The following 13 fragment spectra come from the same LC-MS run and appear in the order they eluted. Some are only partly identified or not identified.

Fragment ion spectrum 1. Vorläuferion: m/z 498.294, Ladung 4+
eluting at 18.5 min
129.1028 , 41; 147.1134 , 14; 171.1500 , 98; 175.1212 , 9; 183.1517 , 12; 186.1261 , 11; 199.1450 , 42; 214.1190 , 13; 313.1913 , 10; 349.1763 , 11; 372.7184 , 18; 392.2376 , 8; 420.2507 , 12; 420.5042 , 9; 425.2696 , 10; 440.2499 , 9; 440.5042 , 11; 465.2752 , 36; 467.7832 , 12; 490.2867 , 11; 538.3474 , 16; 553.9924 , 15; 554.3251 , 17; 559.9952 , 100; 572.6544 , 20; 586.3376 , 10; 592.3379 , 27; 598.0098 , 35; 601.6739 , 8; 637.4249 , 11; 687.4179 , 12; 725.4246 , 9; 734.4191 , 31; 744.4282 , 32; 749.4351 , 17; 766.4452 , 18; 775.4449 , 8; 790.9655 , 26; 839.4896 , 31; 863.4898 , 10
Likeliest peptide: VVNPLGRPLDGKGPIKSDK
Estimated probability: 90%
PTMs: none | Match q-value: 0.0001 | Source protein: ATP synthase subunit alpha (atpA, A0A1M6HP06) | Precursor neutral mass: 1989.147 Da | Order taken from the database: G6-D10, G11-K12, G13-K16, S17-D18
Peak identities: y1-H2O (129.10), y1 (147.11), a2 (171.15), int. GK (186.13), b2 (199.15), int. VN (214.12), b3 (313.19), y3 (349.18), y7^2+ (372.72), y16^4+ (420.25), y16^4+ M+1 (420.50), y9^2+ (465.28), y16^3+ (560.00), y17^3+ (598.01), y14^2+ (734.42), y7 (744.43), y15^2+ (790.97), y16^2+ (839.49)

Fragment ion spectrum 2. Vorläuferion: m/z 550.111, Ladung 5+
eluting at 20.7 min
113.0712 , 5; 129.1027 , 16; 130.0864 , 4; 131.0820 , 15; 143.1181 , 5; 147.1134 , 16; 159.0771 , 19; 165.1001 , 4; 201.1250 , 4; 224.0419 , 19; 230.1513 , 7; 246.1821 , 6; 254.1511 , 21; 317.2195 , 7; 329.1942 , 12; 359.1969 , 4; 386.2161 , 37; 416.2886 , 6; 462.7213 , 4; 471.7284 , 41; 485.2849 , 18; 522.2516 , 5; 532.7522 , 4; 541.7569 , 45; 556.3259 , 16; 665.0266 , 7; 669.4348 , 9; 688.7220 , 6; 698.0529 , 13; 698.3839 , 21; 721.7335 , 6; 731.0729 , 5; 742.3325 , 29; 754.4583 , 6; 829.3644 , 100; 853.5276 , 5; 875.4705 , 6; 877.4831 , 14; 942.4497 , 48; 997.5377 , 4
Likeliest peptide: TKGGIVLPETAKEKPQEGEVVAVGPGR
Estimated probability: 90%
PTMs: none | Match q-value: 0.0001 | Source protein: Co-chaperonin GroES (groES, A0A1M6E6F8) | Precursor neutral mass: 2745.519 Da | Order taken from the database: T1-K2, G3-L7, P8-E19, P25-R27
Peak identities: y3^2+ (165.10), b2 (230.15), int. VGP (254.15), y3 (329.19), y4 (386.22), y5 (485.28), y6 (556.33), b19^3+ (665.03), b7 (669.43), b20^3+ (698.05), b20^3+ M+1 (698.38), b21^3+ (731.07), y8 (754.46)

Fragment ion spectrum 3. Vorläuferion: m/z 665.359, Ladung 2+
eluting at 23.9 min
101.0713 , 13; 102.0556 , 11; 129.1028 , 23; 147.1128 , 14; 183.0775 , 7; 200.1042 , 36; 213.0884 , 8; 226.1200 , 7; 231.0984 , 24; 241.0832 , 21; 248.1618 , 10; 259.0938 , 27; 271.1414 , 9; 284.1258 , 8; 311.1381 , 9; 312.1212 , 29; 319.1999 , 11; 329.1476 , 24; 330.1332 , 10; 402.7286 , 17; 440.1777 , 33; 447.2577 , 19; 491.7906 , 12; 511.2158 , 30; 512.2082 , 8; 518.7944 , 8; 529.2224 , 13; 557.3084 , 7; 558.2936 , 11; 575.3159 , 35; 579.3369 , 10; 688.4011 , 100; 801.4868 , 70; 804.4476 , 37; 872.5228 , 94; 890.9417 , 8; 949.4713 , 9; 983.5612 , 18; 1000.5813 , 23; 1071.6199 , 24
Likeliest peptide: EEAQAIIQQATK
Estimated probability: 99%
PTMs: none | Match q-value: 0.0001 | Source protein: ATP synthase subunit b (atpF, A0A1M6HP03) | Precursor neutral mass: 1328.703 Da | Order taken from the database: none
Peak identities: Q immonium (101.07), a1 (102.06), y1-H2O (129.10), y1 (147.11), int. AQ (200.10), a2 (231.10), b2-H2O (241.08), y2 (248.16), b2 (259.09), int. AQA (271.14), int. EAQ-H2O (311.14), b3-H2O (312.12), y3 (319.20), int. EAQ (329.15), b3 (330.13), b4-H2O (440.18), y4 (447.26), y9-H2O^2+ (491.79), b5-H2O (511.22), b5 (529.22), y5-H2O (557.31), y5-NH3 (558.29), y5 (575.32), y6 (688.40), y7 (801.49), y8 (872.52), y9-NH3 (983.56), y9 (1000.58), y10 (1071.62)

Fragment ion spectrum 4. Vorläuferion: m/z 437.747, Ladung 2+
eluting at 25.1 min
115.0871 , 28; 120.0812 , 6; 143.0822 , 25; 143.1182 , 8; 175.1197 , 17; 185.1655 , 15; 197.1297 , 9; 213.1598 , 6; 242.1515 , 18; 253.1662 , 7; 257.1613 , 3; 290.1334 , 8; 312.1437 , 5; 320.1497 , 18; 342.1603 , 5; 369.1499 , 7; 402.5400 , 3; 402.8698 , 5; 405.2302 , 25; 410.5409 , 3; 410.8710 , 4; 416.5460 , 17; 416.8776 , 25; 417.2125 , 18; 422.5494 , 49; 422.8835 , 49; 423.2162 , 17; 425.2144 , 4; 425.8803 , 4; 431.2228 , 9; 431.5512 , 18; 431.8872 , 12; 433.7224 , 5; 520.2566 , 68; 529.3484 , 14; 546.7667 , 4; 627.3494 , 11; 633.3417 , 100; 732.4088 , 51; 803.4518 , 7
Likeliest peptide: AAVLDMVR
Estimated probability: 99%
PTMs: none | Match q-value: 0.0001 | Precursor neutral mass: 873.479 Da | Order taken from the database: M6-V7
Peak identities: a2 (115.09), b2 (143.08), y1 (175.12), int. VL-CO (185.17), int. VL (213.16), b3 (242.15), y2-NH3 (257.16), y3 (405.23), y4 (520.26), y5 (633.34), y6 (732.41), y7 (803.45)

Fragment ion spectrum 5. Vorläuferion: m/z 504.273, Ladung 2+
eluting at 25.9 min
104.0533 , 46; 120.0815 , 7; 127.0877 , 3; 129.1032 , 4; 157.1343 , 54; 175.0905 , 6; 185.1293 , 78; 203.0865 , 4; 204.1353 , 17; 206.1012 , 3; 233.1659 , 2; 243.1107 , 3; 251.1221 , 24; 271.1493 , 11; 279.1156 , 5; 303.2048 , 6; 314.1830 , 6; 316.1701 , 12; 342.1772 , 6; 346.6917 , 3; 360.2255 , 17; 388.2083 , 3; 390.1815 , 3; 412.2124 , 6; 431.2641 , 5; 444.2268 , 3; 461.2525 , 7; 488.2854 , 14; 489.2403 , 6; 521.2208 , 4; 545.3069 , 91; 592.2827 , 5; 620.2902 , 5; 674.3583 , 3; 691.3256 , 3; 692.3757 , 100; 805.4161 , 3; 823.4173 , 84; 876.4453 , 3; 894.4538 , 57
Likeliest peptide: IAMFGGAGVGK
Estimated probability: 99%
PTMs: none | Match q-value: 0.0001 | Precursor neutral mass: 1006.531 Da | Order taken from the database: G10-K11
Peak identities: M immonium (104.05), F immonium (120.08), y1-H2O (129.10), a2 (157.13), int. AM-CO (175.09), b2 (185.13), int. AM (203.09), y2 (204.14), int. GGAG (243.11), int. MF-CO (251.12), int. MF (279.12), y3 (303.20), b3 (316.17), y8^2+ (346.69), y4 (360.23), y9^2+ (412.21), y5 (431.26), y6 (488.29), y7 (545.31), y8 (692.38), y9 (823.42), y10 (894.45)

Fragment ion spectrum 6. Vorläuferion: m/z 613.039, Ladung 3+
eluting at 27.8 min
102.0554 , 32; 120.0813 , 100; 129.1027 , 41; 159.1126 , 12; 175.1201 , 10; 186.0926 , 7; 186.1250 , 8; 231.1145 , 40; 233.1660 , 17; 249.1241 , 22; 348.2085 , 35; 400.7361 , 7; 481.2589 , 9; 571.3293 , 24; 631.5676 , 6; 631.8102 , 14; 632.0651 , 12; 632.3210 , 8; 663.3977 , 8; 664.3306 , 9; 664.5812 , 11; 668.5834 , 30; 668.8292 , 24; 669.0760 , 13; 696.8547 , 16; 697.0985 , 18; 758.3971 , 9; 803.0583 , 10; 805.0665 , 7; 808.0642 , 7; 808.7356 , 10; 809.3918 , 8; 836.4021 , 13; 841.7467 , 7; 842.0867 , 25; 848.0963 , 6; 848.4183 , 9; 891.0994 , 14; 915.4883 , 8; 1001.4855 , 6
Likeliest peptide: VGKNIAILLDTKGPEIR
Estimated probability: 75%
Next best: IGKNVAILLDTKGPEIR, probability 10%
Different peptides fit this precursor.
Precursor neutral mass: 1836.095 Da
Peak identities (best match): E immonium (102.06), a2 (129.10), y1 (175.12), y7^2+ (400.74), y5 (571.33), y12^2+ (663.40), y8 (915.49)

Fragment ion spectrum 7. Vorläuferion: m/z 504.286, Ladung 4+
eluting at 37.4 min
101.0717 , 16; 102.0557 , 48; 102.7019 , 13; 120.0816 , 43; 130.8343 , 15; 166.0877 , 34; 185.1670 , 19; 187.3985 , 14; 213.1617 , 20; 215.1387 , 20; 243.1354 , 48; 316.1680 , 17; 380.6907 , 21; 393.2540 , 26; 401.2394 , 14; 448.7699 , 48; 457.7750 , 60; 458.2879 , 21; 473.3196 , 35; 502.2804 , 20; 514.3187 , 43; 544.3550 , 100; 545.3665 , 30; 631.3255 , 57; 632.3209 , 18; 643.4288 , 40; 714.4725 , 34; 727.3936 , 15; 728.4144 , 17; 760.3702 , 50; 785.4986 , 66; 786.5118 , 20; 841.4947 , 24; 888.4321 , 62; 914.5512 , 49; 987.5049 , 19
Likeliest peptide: LRMTEEQVIEAAVAAVKR
Estimated probability: 99%
PTMs: none | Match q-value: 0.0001 | Source protein: 2-isopropylmalate synthase (leuA, A0A1M6E579) | Precursor neutral mass: 2013.115 Da | Order taken from the database: L1-M3, A15-R18
Peak identities: Q immonium (101.07), E immonium (102.06), int. VI-CO (185.17), int. VI (213.16), b4-NH3^2+ (243.14), b5^2+ (316.17), b6^2+ (380.69), y8^2+ (393.25), b3 (401.24), y9-H2O^2+ (448.77), y9^2+ (457.78), y4 (473.32), b4 (502.28), y10^2+ (514.32), y5 (544.36), b5 (631.33), y6 (643.43), y7 (714.47), b6 (760.37), y8 (785.50), b7 (888.43), y9 (914.55), b8 (987.50)

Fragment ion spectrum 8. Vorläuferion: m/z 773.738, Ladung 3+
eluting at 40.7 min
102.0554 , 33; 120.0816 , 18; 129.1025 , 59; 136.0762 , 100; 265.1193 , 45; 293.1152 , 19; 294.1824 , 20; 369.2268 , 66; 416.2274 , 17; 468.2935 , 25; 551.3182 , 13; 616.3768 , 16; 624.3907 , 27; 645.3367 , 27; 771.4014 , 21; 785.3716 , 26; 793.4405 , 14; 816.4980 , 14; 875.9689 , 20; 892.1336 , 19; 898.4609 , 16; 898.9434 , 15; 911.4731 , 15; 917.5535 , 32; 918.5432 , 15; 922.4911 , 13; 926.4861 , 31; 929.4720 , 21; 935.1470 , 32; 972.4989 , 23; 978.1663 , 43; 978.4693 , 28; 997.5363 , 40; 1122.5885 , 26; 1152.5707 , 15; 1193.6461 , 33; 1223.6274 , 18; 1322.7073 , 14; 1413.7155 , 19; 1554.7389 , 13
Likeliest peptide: EGEDIAAVIVEPVAGNMGVVPPR
Estimated probability: 90%
PTMs: none | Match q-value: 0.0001 | Precursor neutral mass: 2318.192 Da | Order taken from the database: E1-V8, G15-M17, G18-V19, P21-R23
Peak identities: a1 (102.06), int. VPP (294.18), y3 (369.23), y4 (468.29), y6 (624.39), b8 (785.37), b9 (898.46), y9 (926.49), b10 (997.54), y12 (1193.65), b12 (1223.63), b13 (1322.71)

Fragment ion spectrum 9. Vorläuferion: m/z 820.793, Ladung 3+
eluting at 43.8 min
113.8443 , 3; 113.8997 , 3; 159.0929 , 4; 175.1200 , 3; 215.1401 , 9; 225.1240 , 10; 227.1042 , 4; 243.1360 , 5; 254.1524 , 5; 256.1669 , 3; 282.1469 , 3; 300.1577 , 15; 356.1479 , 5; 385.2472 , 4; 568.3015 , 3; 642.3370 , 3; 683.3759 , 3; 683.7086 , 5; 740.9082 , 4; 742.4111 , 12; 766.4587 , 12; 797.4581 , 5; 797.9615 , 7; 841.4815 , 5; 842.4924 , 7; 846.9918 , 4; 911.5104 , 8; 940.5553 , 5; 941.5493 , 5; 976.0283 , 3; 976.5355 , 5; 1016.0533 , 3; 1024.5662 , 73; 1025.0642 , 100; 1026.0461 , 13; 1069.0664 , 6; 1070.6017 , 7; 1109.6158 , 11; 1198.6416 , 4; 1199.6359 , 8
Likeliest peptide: ELGLPEEVLWRQPFPGPGLAVR
Estimated probability: 90%
PTMs: none | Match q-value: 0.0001 | Source protein: GMP synthase [glutamine-hydrolyzing] (guaA, A0A1M6IVY8) | Precursor neutral mass: 2459.357 Da | Order taken from the database: E1-L2, W10-F14, P15-V21
Peak identities: W immonium (159.09), y1 (175.12), a2 (215.14), b2-H2O (225.12), int. PE (227.10), b2 (243.14), b3-H2O (282.15), b3 (300.16), int. PEE (356.15), int. WRQP (568.30), y13^2+ (740.91), y8 (766.46), y14^2+ (797.46), y14^2+ M+1 (797.96), y15^2+ (846.99), y16^2+ (911.51), y17^2+ (976.03), y17^2+ M+1 (976.54), y18-NH3^2+ (1016.05), y18^2+ (1024.57), y18^2+ M+1 (1025.06), y20^2+ (1109.62)

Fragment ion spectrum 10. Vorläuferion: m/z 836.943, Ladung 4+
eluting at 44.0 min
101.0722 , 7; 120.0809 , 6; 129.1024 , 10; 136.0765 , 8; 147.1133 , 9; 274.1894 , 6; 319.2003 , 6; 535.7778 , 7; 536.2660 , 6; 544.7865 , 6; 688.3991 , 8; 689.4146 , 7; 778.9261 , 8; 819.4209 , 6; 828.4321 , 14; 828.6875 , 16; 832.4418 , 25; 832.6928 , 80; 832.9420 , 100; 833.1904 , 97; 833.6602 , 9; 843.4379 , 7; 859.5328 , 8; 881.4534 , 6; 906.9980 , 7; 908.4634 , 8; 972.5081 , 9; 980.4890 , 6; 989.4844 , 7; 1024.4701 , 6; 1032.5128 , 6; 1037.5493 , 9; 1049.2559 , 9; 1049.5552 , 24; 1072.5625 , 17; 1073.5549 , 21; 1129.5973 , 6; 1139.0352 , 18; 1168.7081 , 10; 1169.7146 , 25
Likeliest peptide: QAEALRQQYLAEMQKAREEAQAIIQQATK
Estimated probability: 90%
PTMs: none | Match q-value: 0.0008 | Source protein: ATP synthase subunit b (atpF, A0A1M6HP03) | Precursor neutral mass: 3343.743 Da | Order taken from the database: Q1-Y9, A11-E12, Q14-K15, A16-I23, I24-Q26, A27-T28
Peak identities: a1 (101.07), y1-H2O (129.10), Y immonium (136.08), y1 (147.11), y3 (319.20), b9-H2O^2+ (535.78), b9-NH3^2+ (536.27), b9^2+ (544.79), y6 (688.40), y14^2+ (778.93), prec-H2O^4+ (832.44), prec-NH3^4+ (832.69), prec-NH3^4+ M+1 (832.94), prec-NH3^4+ M+2 (833.19), y16^2+ (907.00), b8-NH3 (908.46), y17^2+ (972.51), y19^2+ (1072.56)

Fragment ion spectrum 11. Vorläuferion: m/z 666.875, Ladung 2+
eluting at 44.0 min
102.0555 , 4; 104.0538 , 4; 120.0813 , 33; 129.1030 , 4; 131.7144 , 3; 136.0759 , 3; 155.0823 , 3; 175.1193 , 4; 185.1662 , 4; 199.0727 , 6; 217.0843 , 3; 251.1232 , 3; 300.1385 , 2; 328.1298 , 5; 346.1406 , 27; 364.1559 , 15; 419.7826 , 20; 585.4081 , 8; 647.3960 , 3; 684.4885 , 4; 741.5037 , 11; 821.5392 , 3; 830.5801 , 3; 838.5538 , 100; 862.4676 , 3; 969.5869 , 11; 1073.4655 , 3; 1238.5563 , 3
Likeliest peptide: ESFMPGVLLAIR
Estimated probability: 99%
PTMs: none | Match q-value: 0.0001 | Source protein: 4-hydroxy-tetrahydrodipicolinate reductase (dapB, A0A1M6B6A5) | Precursor neutral mass: 1331.735 Da | Order taken from the database: E1-S2, L8-I11
Peak identities: a1 (102.06), M immonium (104.05), F immonium (120.08), int. PG (155.08), y1 (175.12), b2-H2O (199.07), b2 (217.08), b3-H2O (346.14), b3 (364.16), y8^2+ (419.78), y5 (585.41), y6 (684.49), y7 (741.50), y8-NH3 (821.54), y8 (838.55), y9 (969.59)

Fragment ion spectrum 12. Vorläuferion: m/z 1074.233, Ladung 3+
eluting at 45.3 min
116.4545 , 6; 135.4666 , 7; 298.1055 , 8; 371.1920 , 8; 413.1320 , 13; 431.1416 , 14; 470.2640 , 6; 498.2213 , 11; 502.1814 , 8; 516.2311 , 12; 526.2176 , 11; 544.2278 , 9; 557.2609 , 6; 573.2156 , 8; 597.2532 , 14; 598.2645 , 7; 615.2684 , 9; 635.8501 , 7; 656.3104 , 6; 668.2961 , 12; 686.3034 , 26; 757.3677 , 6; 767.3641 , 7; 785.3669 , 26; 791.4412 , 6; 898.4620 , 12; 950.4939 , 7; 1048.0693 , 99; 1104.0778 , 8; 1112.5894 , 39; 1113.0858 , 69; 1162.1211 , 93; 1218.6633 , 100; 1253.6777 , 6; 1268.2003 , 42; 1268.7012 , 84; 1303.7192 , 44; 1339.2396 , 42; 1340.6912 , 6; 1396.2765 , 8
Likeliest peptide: EGEDIAAVIVEPVAGNMGVVPPREGFLEGLR
Estimated probability: 90%
PTMs: none | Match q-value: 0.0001 | Source protein: Glutamate-1-semialdehyde 2,1-aminomutase (hemL, A0A1M6L7K0) | Precursor neutral mass: 3219.677 Da | Order taken from the database: E1-D4, P12-V20, P21-E24, G25-R31
Peak identities: b3-H2O (298.11), int. DIAA (371.19), b4-H2O (413.13), b4 (431.14), a5 (516.23), b5-H2O (526.22), b5 (544.23), b6-H2O (597.25), b6 (615.27), y11^2+ (635.85), b7-H2O (668.30), b7 (686.30), b8-H2O (767.36), b8 (785.37), y7 (791.44), b9 (898.46), y20^2+ (1048.07), y21-NH3^2+ (1104.08), y21^2+ (1112.59), y21^2+ M+1 (1113.09), y22^2+ (1162.12), y23^2+ (1218.66), y11-NH3 (1253.68), y24^2+ (1268.20), y24^2+ M+1 (1268.70), y25^2+ (1303.72), y26^2+ (1339.24)

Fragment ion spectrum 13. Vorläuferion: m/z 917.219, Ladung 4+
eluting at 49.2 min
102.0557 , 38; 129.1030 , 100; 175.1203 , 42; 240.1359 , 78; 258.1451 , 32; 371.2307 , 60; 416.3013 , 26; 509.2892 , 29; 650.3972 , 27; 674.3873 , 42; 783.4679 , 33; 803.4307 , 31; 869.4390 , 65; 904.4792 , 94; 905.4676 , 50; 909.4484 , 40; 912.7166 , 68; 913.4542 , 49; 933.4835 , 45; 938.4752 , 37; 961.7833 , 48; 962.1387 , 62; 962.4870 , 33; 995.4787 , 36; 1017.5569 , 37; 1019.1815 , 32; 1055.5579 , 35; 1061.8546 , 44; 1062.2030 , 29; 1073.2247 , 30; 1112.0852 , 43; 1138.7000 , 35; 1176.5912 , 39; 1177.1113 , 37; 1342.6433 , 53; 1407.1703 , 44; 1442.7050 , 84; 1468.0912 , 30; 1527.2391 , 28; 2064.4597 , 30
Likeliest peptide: EKLLEAVAEADEELM(ox)IKYLEGEELTEEEIKR
Estimated probability: 90%
PTMs: oxidation on M15 | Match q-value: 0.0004 | Source protein: Elongation factor G (fusA, A0A6N7ILT3) | Precursor neutral mass: 3664.847 Da | Order taken from the database: E1-K2, L4-E5, A6-V7, A8-I16, Y18-E23, I29-K30
Peak identities: a1 (102.06), y1 (175.12), b2-H2O (240.14), b2 (258.15), b3 (371.23), y3 (416.30), y8^2+ (509.29), y5 (674.39), b7 (783.47), y6 (803.43), y14^2+ (869.44), y7 (904.48), prec-H2O^4+ (912.72), y15^2+ (933.48), y8 (1017.56), y26^2+ (1527.24)

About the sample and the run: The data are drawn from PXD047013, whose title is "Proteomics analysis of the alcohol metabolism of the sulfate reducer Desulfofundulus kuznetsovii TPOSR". In terms of species, the sample is from Desulfofundulus sp. TPOSR. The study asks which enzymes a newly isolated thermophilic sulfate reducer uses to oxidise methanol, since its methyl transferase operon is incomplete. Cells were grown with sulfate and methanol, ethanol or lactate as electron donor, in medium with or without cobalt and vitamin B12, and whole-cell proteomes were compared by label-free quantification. Cell pellets sonicated in Tris-HCl, reduced (DTT), denatured (urea), alkylated (acrylamide), protein aggregation capture on magnetic beads, trypsin digestion, C8 cleanup; nanoLC C18 50 min gradient, Orbitrap Exploris 480 MS/MS, label-free quantification. Sample conditions: strain: TPOSR (DSM 110707); genome: GCF_011393055.1; material: cells; treatment: lactate (20 mM) as electron donor; time: mid-exponential phase. Enzyme used for proteolysis: trypsin. The peptide ions were fragmented by HCD; the mass spectrometer was Orbitrap Exploris 480.